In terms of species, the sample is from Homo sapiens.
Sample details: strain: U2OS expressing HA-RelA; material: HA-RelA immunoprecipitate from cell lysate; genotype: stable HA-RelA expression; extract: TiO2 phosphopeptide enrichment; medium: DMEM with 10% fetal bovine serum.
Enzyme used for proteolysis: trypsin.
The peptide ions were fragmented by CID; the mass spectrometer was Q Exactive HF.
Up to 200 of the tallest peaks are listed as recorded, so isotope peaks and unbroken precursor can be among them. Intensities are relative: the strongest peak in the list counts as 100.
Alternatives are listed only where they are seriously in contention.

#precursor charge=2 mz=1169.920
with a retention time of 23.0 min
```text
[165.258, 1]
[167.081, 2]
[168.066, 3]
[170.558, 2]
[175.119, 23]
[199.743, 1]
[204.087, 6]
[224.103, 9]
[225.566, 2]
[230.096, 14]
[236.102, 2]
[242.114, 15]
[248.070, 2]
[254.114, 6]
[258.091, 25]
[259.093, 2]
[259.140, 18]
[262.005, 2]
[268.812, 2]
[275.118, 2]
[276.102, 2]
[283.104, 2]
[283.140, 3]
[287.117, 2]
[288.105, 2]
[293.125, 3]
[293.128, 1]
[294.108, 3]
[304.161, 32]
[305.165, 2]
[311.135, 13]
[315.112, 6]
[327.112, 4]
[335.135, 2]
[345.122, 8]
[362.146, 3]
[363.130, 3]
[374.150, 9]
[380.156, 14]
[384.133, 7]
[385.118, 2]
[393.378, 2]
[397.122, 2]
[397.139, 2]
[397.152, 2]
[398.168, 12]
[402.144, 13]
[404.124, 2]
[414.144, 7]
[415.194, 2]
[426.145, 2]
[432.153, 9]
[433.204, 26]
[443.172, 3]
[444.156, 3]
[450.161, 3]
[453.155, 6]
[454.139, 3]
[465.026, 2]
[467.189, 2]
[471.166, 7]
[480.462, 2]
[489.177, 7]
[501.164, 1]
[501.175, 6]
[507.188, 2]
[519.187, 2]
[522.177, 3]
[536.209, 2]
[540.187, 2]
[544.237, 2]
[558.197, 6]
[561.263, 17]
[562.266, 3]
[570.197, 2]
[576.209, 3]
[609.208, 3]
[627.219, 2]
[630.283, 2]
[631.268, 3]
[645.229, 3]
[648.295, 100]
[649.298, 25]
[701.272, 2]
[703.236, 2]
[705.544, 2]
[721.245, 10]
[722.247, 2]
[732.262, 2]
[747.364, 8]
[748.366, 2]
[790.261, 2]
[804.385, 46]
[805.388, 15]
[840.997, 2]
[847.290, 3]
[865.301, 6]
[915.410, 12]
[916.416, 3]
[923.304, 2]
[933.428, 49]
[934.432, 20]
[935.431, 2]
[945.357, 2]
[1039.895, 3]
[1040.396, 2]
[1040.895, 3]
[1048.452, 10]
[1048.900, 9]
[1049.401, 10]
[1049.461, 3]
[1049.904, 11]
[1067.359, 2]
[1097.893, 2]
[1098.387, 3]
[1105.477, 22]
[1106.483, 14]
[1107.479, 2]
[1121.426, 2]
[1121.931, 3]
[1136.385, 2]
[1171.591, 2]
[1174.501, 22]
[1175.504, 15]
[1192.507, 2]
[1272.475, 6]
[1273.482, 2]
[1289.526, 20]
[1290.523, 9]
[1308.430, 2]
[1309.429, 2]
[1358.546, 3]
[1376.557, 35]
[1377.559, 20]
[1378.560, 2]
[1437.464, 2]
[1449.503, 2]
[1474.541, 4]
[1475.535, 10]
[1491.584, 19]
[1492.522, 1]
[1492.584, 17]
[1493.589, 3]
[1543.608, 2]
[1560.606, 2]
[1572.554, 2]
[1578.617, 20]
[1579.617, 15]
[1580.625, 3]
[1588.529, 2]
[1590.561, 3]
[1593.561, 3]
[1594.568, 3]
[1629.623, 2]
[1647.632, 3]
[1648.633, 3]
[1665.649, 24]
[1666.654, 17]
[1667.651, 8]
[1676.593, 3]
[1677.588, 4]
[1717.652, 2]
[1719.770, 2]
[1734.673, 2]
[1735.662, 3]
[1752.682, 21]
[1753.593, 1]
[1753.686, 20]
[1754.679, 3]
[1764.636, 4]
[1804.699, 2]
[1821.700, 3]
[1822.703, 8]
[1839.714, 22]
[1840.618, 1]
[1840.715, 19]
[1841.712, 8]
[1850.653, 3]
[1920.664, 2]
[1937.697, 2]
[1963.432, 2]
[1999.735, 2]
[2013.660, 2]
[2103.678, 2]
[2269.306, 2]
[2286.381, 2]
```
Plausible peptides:
  SGPC(+57.02)SSSSDSDS(+79.97)GDEGVSQEER	0.99
Mods: carbamidomethylation on C4 and phosphorylation on S12 | Calculated monoisotopic mass: 2337.8176 Da | Bonds covered: 18 of 21 | Neutral mass: 2337.825 Da
Marked peaks: 175.119 = y1; 224.103 = b3-H2O; 230.096 = int. PC(+57.02)-CO; 242.114 = b3; 248.070 = int. C(+57.02)S; 258.091 = int. PC(+57.02); 259.093 = int. EE; 304.161 = y2; 305.165 = y2 isotope; 315.112 = int. GPC(+57.02); 327.112 = int. PC(+57.02)S-H2O; 345.122 = int. PC(+57.02)S; 374.150 = a4; 384.133 = b4-H2O; 402.144 = b4; 415.194 = y3-H2O; 432.153 = int. PC(+57.02)SS; 433.204 = y3; 471.166 = b5-H2O; 489.177 = b5; 519.187 = int. PC(+57.02)SSS; 544.237 = y4-NH3; 558.197 = b6-H2O; 561.263 = y4; 562.266 = y4 isotope; 576.209 = b6; 630.283 = y5-H2O; 631.268 = y5-NH3; 645.229 = b7-H2O; 648.295 = y5; 649.298 = y5 isotope; 732.262 = b8-H2O; 747.364 = y6; 748.366 = y6 isotope; 804.385 = y7; 805.388 = y7 isotope; 847.290 = b9-H2O; 865.301 = b9; 915.410 = y8-H2O; 916.416 = y8-H2O isotope; 933.428 = y8; 934.432 = y8 isotope; 935.431 = y8 2nd isotope; 1048.452 = y9; 1048.900 = y20-H3PO4++; 1049.401 = y20-H3PO4++ isotope; 1049.461 = y9 isotope; 1049.904 = y20-H3PO4++ 2nd isotope; 1067.359 = b11; 1097.893 = y20++; 1098.387 = y20++ isotope; 1105.477 = y10; 1106.483 = y10 isotope; 1107.479 = y10 2nd isotope; 1136.385 = b12-H3PO4; 1174.501 = y11-H3PO4; 1175.504 = y11-H3PO4 isotope; 1272.475 = y11; 1273.482 = y11 isotope; 1289.526 = y12-H3PO4; 1290.523 = y12-H3PO4 isotope; 1308.430 = b14-H3PO4; 1309.429 = b14-H3PO4 isotope; 1376.557 = y13-H3PO4; 1377.559 = y13-H3PO4 isotope; 1378.560 = y13-H3PO4 2nd isotope; 1437.464 = b15-H3PO4; 1474.541 = y13; 1491.584 = y14-H3PO4; 1492.584 = y14-H3PO4 isotope; 1493.589 = y14-H3PO4 2nd isotope; 1578.617 = y15-H3PO4; 1579.617 = y15-H3PO4 isotope; 1580.625 = y15-H3PO4 2nd isotope; 1593.561 = b17-H3PO4; 1594.568 = b17-H3PO4 isotope; 1665.649 = y16-H3PO4; 1666.654 = y16-H3PO4 isotope; 1667.651 = y16-H3PO4 2nd isotope; 1676.593 = y15; 1677.588 = y15 isotope; 1752.682 = y17-H3PO4; 1753.686 = y17-H3PO4 isotope; 1754.679 = y17-H3PO4 2nd isotope; 1839.714 = y18-H3PO4; 1840.715 = y18-H3PO4 isotope; 1841.712 = y18-H3PO4 2nd isotope; 1850.653 = y17; 1920.664 = y18-NH3; 1937.697 = y18; 1999.735 = y19-H3PO4